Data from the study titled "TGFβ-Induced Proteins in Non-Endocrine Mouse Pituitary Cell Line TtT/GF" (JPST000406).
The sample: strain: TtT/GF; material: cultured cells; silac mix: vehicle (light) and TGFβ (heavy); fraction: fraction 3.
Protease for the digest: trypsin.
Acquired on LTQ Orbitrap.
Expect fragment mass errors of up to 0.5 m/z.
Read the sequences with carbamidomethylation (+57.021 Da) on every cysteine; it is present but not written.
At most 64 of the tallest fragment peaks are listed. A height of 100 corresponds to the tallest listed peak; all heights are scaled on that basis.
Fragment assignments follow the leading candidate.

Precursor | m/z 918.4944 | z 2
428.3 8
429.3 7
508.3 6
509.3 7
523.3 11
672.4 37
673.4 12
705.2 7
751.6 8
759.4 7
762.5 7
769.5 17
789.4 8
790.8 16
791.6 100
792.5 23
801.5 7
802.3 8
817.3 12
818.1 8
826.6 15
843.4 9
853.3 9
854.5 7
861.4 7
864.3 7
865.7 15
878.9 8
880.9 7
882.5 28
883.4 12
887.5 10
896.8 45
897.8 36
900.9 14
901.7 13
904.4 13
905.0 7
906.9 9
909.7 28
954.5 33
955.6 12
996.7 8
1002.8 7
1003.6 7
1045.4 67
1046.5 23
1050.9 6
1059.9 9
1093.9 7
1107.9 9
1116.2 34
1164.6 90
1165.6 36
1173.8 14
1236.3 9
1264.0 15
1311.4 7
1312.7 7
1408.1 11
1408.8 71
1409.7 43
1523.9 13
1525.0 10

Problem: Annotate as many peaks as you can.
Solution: 791.6 = y7, 1164.6 = y10, 1408.8 = y12, 1045.4 = b9, 1409.7 = y12 isotope, 672.4 = b6, 1165.6 = y10 isotope, 954.5 = y8, 882.5 = b8, 909.7 = prec-H2O(2+), 1046.5 = b9 isotope, 792.5 = y7 isotope, 769.5 = b7, 826.6 = y14(2+), 1523.9 = y13, 955.6 = y8 isotope, 673.4 = b6 isotope, 883.4 = b8 isotope, 1525.0 = y13 isotope, 428.3 = b4, 751.6 = b7-H2O, 762.5 = y13(2+), 854.5 = a8, 705.2 = y12(2+), 864.3 = b8-H2O

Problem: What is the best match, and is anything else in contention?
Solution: LAQDPFPLYPGELLEK[Label:13C(6)] (confidence 99%)

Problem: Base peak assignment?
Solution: The peak at m/z 791.6 comes from y7, that is, the last 7 residues (PGELLEK), charge 1+.